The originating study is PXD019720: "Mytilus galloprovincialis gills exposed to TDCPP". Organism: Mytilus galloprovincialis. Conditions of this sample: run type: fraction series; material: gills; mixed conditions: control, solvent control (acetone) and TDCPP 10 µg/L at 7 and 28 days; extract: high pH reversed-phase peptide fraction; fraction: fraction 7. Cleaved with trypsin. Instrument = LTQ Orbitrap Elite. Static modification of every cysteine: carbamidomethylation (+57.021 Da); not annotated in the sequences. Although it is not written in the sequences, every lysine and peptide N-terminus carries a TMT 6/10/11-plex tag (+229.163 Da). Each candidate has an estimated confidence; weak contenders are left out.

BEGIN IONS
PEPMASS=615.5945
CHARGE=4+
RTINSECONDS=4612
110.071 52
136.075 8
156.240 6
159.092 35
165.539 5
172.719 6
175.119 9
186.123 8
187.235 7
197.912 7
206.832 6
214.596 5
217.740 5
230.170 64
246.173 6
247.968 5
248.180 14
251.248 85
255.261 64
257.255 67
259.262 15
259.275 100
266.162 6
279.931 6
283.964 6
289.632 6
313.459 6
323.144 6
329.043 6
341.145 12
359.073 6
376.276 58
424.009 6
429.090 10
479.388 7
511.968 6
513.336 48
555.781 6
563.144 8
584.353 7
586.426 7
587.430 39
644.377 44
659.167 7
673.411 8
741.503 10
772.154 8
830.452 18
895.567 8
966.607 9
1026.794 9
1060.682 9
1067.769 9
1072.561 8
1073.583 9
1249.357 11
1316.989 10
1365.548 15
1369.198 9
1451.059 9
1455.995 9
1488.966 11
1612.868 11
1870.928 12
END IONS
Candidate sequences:
1. KPGPGAHSPENVWMHK: secure
Chemical formula: C103[13C]12H178N27[15N]3O27S
Precursor error: -0.9 ppm
Matched intensity: 37%
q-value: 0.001
Protein match: Outer dense fiber protein 3 (MGAL_10B080979, A0A8B6DGA0)
Protein positions: 212-227
Organism: Mytilus galloprovincialis
Measured neutral mass: 2458.349 Da
Fragment matches: y1 376.276, y2 513.336, y3 644.377, y4 830.452, b1 587.430, b3 741.503, b5 895.567, b6 966.607, b12-17 1612.868, internal PEN 341.145, imm H 110.071, imm W 159.092, cleaved tag 230.170